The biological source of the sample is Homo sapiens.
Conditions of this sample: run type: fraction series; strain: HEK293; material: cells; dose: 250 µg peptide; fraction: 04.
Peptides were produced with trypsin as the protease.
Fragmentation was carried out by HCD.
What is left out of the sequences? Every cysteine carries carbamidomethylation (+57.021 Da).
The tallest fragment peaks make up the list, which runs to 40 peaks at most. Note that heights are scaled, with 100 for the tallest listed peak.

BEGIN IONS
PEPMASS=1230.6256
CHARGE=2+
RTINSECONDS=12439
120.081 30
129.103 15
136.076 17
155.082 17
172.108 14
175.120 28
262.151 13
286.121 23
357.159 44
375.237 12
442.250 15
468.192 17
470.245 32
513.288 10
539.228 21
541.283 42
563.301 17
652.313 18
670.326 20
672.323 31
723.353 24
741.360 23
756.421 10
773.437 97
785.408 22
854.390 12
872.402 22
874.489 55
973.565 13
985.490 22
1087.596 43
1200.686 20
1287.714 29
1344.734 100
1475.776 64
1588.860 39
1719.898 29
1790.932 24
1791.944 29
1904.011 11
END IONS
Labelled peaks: 175.120: y1 +R; 262.151: y2 +S; 375.237: y3 +L; 563.301: y5 +GM; 773.437: y7 +PL; 874.489: y8 +T; 973.565: y9 +V; 1087.596: y10 +N; 1200.686: y11 +L; 1287.714: y12 +S; 1344.734: y13 +G; 1475.776: y14 +M; 1588.860: y15 +L; 1719.898: y16 +M; 1790.932: y17 +A; 1904.011: y18 +L; 670.326: b7; 741.360: b8 +A; 872.402: b9 +M; 985.490: b10 +L; 468.192: b5-H2O; 539.228: b6-H2O; 652.313: b7-H2O; 723.353: b8-H2O; 854.390: b9-H2O; 155.082: internal-PG; 286.121: internal-PGM; 357.159: internal-APGM; 470.245: internal-PGMAL; 541.283: internal-PGMALA; 1791.944: y17 iso1
Candidate peptides:
* EAPGMALAMLMGSLNVTPLGMLSR 0.99
Modified residues: none
Molecular formula: C105H182N28O31S4
Calculated mass: 2459.2409 Da
Backbone bonds with an ion: 16 of 23
Protein match: Gephyrin (GPHN, Q9NQX3)
Measured neutral mass: 2459.237 Da